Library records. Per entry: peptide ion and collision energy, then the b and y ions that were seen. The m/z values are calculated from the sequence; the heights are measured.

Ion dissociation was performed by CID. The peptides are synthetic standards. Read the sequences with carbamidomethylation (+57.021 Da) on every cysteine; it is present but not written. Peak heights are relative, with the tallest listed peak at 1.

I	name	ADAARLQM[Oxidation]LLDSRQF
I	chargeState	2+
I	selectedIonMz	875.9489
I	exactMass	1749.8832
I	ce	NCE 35
MZ;Intensity;annotation
537.278;0.65;y4
711.880;0.08;y11^2
729.380;0.24;b13^2
782.917;1.00;y13^2
793.409;0.05;b14^2
1214.620;0.43;b11

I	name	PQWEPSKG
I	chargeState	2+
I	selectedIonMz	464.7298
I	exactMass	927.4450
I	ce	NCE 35
MZ;Intensity;annotation
204.134;0.08;y2
226.119;0.55;b2
291.166;0.03;y3
388.219;0.59;y4
412.198;0.15;b3
416.203;0.05;y7^2
427.214;0.08;b7^2
517.262;0.11;y5
541.241;0.41;b4
638.293;0.05;b5
703.341;1.00;y6
725.325;0.26;b6
831.400;0.08;y7

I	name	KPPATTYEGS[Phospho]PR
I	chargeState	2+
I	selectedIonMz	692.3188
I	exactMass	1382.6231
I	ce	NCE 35
MZ;Intensity;annotation
226.155;0.09;b2
272.172;0.42;y2
394.245;0.03;b4
445.176;0.02;y7^2
473.237;0.05;b9^2
495.293;0.03;b5
496.192;0.07;y4
531.219;0.06;y9^2
556.737;0.02;b10^2
579.745;1.00;y10^2
596.340;0.03;b6
605.263;0.08;b11^2
625.234;0.12;y5
628.271;0.83;y11^2
759.404;0.03;b7
788.297;0.03;y6
888.446;0.10;b8
889.345;0.07;y7
945.468;0.03;b9
990.393;0.05;y8
1061.430;0.09;y9
1112.466;0.03;b10
1158.483;0.21;y10
1209.519;0.04;b11

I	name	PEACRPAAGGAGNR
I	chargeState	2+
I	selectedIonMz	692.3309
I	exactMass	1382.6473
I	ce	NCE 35
MZ;Intensity;annotation
227.103;0.02;b2
298.140;0.02;b3
455.714;0.01;b9^2
458.170;0.02;b4
463.749;0.03;y10^2
474.242;0.01;y5
531.263;0.04;y6
543.765;0.02;y11^2
548.254;0.02;b12^2
579.283;1.00;y12^2
602.300;0.03;y7
605.275;0.04;b13^2
614.271;0.16;b5
643.805;0.02;y13^2
673.338;0.03;y8
770.390;0.40;y9
782.361;0.02;b7
853.398;0.02;b8
910.420;0.03;b9
967.441;0.02;b10
1038.479;0.02;b11
1095.500;0.01;b12
1209.543;0.07;b13

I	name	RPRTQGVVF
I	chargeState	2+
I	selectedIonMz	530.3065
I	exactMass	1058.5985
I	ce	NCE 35
MZ;Intensity;annotation
166.086;0.15;y1
254.161;0.20;b2
256.159;0.02;b4^2
265.155;0.15;y2
320.188;0.07;b5^2
348.699;0.13;b6^2
398.233;0.43;b7^2
410.262;0.02;b3
447.767;1.00;b8^2
639.369;0.02;b5
650.351;0.02;y6
795.458;0.07;b7
806.452;0.17;y7
894.527;0.07;b8
903.505;0.24;y8

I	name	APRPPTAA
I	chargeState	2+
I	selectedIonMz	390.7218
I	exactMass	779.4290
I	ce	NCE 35
MZ;Intensity;annotation
161.092;0.25;y2
169.097;0.02;b2
260.156;0.01;b5^2
310.679;0.18;b6^2
325.198;0.19;b3
346.198;1.00;b7^2
355.203;0.33;y7^2
359.193;0.05;y4
422.251;0.01;b4
456.245;0.20;y5
519.304;0.03;b5
612.346;0.13;y6
620.352;0.48;b6
691.389;0.34;b7
709.399;0.03;y7

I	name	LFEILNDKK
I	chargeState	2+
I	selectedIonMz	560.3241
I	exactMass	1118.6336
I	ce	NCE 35
MZ;Intensity;annotation
261.160;0.36;b2
275.208;0.34;y2
390.202;0.35;b3
430.248;0.17;y7^2
487.271;0.05;b8^2
503.286;0.42;b4
504.278;0.52;y4
616.370;0.10;b5
617.362;0.47;y5
730.446;0.48;y6
845.440;0.45;b7
859.488;1.00;y7
973.535;0.09;b8
1006.557;0.07;y8

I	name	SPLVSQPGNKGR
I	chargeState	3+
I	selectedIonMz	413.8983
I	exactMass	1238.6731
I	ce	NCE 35
MZ;Intensity;annotation
185.092;0.11;b2
298.176;0.11;b3
314.680;0.08;y6^2
378.709;0.01;y7^2
397.245;0.09;b4
422.225;0.33;y8^2
471.759;0.46;y9^2
528.301;1.00;y10^2
576.828;0.03;y11^2
628.353;0.10;y6